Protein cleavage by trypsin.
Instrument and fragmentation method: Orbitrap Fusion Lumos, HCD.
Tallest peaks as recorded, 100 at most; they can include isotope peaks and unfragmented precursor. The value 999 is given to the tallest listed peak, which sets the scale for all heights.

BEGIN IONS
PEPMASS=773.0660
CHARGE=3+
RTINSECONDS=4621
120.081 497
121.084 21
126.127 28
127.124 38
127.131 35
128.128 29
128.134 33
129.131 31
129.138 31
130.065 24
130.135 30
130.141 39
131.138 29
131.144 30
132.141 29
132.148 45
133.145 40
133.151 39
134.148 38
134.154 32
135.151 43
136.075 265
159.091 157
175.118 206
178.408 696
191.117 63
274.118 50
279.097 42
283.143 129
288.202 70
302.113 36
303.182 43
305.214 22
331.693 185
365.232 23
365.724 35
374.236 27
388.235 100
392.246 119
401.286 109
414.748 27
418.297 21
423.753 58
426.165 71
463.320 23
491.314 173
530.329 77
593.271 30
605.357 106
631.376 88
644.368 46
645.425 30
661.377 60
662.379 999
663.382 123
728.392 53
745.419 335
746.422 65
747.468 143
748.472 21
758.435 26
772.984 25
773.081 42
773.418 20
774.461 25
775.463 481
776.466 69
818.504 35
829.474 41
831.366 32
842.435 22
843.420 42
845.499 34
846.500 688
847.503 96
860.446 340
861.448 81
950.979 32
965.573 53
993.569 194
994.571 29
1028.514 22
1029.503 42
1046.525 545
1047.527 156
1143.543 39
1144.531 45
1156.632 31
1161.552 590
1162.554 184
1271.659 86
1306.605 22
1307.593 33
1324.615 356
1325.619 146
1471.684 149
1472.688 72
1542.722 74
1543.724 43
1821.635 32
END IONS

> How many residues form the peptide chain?
A total of 17 residues.

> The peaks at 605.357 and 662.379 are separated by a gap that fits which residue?
The gap amounts to 57.022; the matching residue is glycine (G) at residue mass 57.021.

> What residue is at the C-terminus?
That is arginine (R).

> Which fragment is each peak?
- imm(F), 120.081
- imm(F) iso1, 121.084
- reporter ion, 126.127
- reporter ion, 127.124
- reporter ion, 127.131
- reporter ion, 128.128
- reporter ion, 128.134
- reporter ion, 129.131
- reporter ion, 129.138
- reporter ion, 130.135
- reporter ion, 130.141
- reporter ion, 131.138
- reporter ion, 131.144
- reporter ion, 132.141
- reporter ion, 132.148
- reporter ion, 133.145
- reporter ion, 133.151
- reporter ion, 134.148
- reporter ion, 134.154
- reporter ion, 135.151
- imm(Y), 136.075
- imm(W), 159.091
- y1+, 175.118
- int DW-CO, 274.118
- int YD, 279.097
- y2+, 288.202
- int DW, 302.113
- intact tag, 305.214
- b1+, 392.246
- y3+, 401.286
- int FYD, 426.165
- a2+, 463.320
- b2+, 491.314
- y4+, 530.329
- b3+, 605.357
- y5+, 631.376
- b4-H2O+, 644.368
- b4+, 662.379
- b4+ iso1, 663.382
- y6-NH3+, 728.392
- y6+, 745.419
- y6+ iso1, 746.422
- a5+, 747.468
- a5+ iso1, 748.472
- b5-NH3+, 758.435
- b5+, 775.463
- b5+ iso1, 776.466
- a6+, 818.504
- b6-NH3+, 829.474
- y7-H2O+, 842.435
- y7-NH3+, 843.420
- b6+, 846.500
- b6+ iso1, 847.503
- y7+, 860.446
- y7+ iso1, 861.448
- a7+, 965.573
- b7+, 993.569
- b7+ iso1, 994.571
- y8-H2O+, 1028.514
- y8-NH3+, 1029.503
- y8+, 1046.525
- y8+ iso1, 1047.527
- y9-H2O+, 1143.543
- y9-NH3+, 1144.531
- b8+, 1156.632
- y9+, 1161.552
- y9+ iso1, 1162.554
- b9+, 1271.659
- y10-H2O+, 1306.605
- y10-NH3+, 1307.593
- y10+, 1324.615
- y10+ iso1, 1325.619
- y11+, 1471.684
- y11+ iso1, 1472.688
- y12+, 1542.722
- y12+ iso1, 1543.724

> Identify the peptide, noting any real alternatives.
[TMTpro]-SVNGLAFYDWDNTELIR
ID confidence: very high

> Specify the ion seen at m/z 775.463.
m/z 775.463 is labelled b5+, which refers to the first 5 residues (SVNGL), charge 1+.